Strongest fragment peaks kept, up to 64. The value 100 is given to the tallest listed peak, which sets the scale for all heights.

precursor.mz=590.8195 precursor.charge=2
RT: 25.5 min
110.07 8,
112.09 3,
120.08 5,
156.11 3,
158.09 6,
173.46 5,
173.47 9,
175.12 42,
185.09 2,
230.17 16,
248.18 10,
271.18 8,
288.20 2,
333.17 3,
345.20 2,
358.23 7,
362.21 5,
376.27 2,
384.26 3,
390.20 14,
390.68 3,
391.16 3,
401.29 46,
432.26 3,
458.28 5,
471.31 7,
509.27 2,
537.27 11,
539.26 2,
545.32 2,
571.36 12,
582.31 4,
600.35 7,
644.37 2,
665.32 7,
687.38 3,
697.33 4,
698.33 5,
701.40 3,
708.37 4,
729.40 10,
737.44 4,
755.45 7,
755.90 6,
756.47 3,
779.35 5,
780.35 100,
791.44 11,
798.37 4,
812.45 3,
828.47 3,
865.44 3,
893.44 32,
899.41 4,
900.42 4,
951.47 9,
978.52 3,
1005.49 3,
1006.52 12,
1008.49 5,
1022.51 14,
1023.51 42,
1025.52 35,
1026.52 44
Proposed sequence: (+229.16)-C(+57.02)FQDLLR (0.99)
PTMs: a TMT 6/10/11-plex tag on the N-terminus and carbamidomethylation on C1
Theoretical neutral mass: 1179.6273 Da
Precursor error: -2.4 ppm
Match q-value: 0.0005
Protein: Arp2/3 complex 34 kDa subunit (CTHT_0003440, G0RZM0)
Protein's organism: Chaetomium thermophilum
Ions assigned: R-17 immonium at 112.09; F immonium at 120.08; y1-17 at 158.09; y1 at 175.12; whole tag at 230.17; y2-17 at 271.18; y2 at 288.20; a1 at 362.21; y3-17 at 384.26; b1 at 390.20; int(FQD) at 391.16; y3 at 401.29; a2 at 509.27; b2 at 537.27; precursor-17^2 at 582.31; y5 at 644.37; b3 at 665.32; b4 at 780.35; y6 at 791.44; a5 at 865.44; b5 at 893.44; a6 at 978.52; b6 at 1006.52

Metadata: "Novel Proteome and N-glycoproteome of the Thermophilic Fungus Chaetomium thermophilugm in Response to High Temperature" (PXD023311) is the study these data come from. The biological source of the sample is Thermochaetoides thermophila. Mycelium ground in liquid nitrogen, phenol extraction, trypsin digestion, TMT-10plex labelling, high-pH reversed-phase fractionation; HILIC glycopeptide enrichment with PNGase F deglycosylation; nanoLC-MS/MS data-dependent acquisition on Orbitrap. Recorded for this sample: strain: CGMCC 3.17990; material: mycelium; medium: CCM medium; time: 3 days growth; temperature: 30, 50 and 55 °C mixed in one TMT set; fraction: 16. Cleaved with trypsin. The instrument was Q Exactive Plus, and the fragmentation method was HCD.